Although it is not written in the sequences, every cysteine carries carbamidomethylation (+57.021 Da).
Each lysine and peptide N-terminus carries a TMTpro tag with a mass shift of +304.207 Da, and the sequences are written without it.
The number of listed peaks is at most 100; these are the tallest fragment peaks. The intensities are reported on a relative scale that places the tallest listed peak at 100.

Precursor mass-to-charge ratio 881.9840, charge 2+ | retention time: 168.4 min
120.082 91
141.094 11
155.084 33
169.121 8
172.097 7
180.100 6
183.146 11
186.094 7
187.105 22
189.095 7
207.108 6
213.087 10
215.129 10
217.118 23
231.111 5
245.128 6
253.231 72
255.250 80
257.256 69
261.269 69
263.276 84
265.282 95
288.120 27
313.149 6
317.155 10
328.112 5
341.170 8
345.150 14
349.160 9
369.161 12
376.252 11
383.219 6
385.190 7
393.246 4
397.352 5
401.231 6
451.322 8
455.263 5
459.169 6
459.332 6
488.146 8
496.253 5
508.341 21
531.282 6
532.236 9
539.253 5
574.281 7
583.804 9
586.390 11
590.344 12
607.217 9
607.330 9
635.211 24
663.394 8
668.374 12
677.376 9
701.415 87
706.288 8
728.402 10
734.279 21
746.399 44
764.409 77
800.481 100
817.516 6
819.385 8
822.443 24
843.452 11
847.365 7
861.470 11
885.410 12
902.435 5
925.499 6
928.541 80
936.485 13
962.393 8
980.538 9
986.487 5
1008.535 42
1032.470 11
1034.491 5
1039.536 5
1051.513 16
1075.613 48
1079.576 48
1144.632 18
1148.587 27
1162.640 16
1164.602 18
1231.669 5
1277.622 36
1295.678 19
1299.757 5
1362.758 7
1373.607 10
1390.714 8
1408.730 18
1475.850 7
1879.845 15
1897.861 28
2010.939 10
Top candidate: APLDVQFSSLLPGD
Certainty: 99%
Alternatives: none close
Mods: only the fixed ones; Theoretical neutral mass: 1761.9474 Da; Bonds covered: 9 of 13; Order not fixed by the main ion series: P2-L3, S9-L10, P12-D14
Identified fragments:
120.082  imm(F)
288.120  y3
376.252  b1
586.390  b3
701.415  b4
800.481  b5
928.541  b6
1075.613  b7
1144.632  b8-H2O
1162.640  b8
1231.669  b9-H2O
1362.758  b10
1475.850  b11

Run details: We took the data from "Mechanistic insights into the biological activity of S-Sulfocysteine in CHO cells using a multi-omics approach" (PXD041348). Sampled organism(s): Cricetulus griseus. Sample details: run type: fraction series; strain: CHO-K1 GS; material: cells; extract: tryptic peptides, high pH reversed-phase fraction; fraction: fraction 3. Cleavage enzyme: trypsin. Mass spectrometer: timsTOF Pro.